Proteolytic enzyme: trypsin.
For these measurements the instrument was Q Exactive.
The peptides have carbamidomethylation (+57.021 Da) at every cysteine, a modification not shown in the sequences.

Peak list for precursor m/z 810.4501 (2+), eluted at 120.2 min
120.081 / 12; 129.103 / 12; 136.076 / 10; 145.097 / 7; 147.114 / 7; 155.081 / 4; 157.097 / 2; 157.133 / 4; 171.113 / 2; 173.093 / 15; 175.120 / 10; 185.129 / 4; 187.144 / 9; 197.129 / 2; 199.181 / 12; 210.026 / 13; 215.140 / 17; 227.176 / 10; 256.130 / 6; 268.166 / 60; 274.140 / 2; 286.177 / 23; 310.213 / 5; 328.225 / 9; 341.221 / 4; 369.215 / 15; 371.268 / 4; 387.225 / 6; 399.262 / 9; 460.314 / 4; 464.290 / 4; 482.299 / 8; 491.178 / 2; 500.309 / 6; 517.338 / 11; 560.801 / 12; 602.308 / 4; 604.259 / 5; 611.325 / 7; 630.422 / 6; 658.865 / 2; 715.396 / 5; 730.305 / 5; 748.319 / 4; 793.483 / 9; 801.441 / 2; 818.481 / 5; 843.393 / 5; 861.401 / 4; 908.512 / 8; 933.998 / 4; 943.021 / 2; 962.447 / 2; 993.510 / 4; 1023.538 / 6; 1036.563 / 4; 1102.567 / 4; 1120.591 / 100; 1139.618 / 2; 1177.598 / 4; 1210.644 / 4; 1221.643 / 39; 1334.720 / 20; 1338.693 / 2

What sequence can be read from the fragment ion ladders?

From precursor m/z 810.4501 and charge 2+, the neutral mass comes to 1618.886 Da.

y series, read from the C-terminus, starting from water plus a proton (19.018):
y1 147.114: +128.096 = K
y? 460.314: +313.200 = a stretch that the mass alone does not identify
y? 517.338: +57.024 = G
y? 630.422: +113.084 = L/I
y? 793.483: +163.061 = Y
y? 908.512: +115.029 = D
y? 1023.538: +115.026 = D
y? 1120.591: +97.053 = P
y? 1221.643: +101.052 = T
y? 1334.720: +113.077 = L/I
End of the y ladder to MH+: 285.17 = a stretch that the mass alone does not identify

b ladder as read from the N-terminus, with a proton (1.007) as the base:
b2 173.093: +172.086 = a mass that would fit A + T
b3 286.177: +113.084 = L/I
b4 399.262: +113.085 = L/I
b5 500.309: +101.047 = T

That gives [172.086]LLTPDDYLG[313.200]K; these steps do not settle the rest. Mass does not tell L from I, so L stands for either.

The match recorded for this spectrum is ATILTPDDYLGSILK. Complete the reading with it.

AT weighs 172.085, for the gap of 172.086.
SIL weighs 313.200, for the gap of 313.200.
Peptide mass: 1618.882 Da (calculated).

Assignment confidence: 99%
Fragment annotation:
* 129.103 = y1-H2O+
* 136.076 = immonium Y
* 145.097 = a2+
* 147.114 = y1+
* 155.081 = b2-H2O+
* 171.113 = internal-LG
* 173.093 = b2+
* 187.144 = internal-TI-CO
* 197.129 = internal-TI-H2O
* 199.181 = internal-IL-CO
* 215.140 = internal-TI
* 227.176 = internal-IL
* 268.166 = b3-H2O+
* 286.177 = b3+
* 310.213 = internal-TIL-H2O
* 328.225 = internal-TIL
* 371.268 = a4+
* 399.262 = b4+
* 460.314 = y4+
* 482.299 = b5-H2O+
* 491.178 = internal-PDDY
* 500.309 = b5+
* 517.338 = y5+
* 560.801 = y10++
* 604.259 = internal-PDDYL
* 611.325 = y11++
* 630.422 = y6+
* 658.865 = y12-H2O++
* 715.396 = y13-H2O++
* 793.483 = y7+
* 801.441 = parent-H2O++
* 908.512 = y8+
* 1023.538 = y9+
* 1120.591 = y10+
* 1221.643 = y11+
* 1334.720 = y12+